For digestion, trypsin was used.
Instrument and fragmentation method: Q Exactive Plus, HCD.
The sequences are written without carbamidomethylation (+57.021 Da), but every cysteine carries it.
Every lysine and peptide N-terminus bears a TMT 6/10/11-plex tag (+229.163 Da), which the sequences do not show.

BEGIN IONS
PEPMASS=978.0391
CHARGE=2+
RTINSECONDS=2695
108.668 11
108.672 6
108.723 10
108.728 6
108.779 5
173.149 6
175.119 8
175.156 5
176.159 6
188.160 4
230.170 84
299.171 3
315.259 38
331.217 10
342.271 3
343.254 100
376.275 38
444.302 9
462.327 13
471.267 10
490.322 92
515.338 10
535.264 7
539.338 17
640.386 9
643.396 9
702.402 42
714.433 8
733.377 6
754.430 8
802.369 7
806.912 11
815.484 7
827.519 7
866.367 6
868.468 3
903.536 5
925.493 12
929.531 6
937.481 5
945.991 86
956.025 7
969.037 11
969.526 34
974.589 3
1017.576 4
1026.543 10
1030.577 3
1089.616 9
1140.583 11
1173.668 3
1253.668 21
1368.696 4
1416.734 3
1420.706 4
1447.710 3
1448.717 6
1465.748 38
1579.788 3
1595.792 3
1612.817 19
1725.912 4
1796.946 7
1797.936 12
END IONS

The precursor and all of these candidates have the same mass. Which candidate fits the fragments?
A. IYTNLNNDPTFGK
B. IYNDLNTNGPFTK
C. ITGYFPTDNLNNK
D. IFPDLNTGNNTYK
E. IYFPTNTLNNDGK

D
Ion matches (b and y): 5 for A, 5 for B, 8 for C, 22 for D and 5 for E.

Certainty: 99%
Annotation: 376.275 (y1) | 539.338 (y2) | 640.386 (y3) | 754.430 (y4) | 868.468 (y5) | 925.493 (y6) | 1026.543 (y7) | 1140.583 (y8) | 1253.668 (y9) | 1368.696 (y10) | 1465.748 (y11) | 733.377 (y11++) | 1612.817 (y12) | 806.912 (y12++) | 343.254 (b1) | 490.322 (b2) | 702.402 (b4) | 815.484 (b5) | 929.531 (b6) | 1030.577 (b7) | 1416.734 (b11) | 1579.788 (b12) | 1448.717 (y11-NH3) | 1595.792 (y12-NH3) | 315.259 (a1) | 462.327 (a2) | 969.037 (precursor-H2O++) | 969.526 (precursor-NH3++) | 230.170 (whole tag)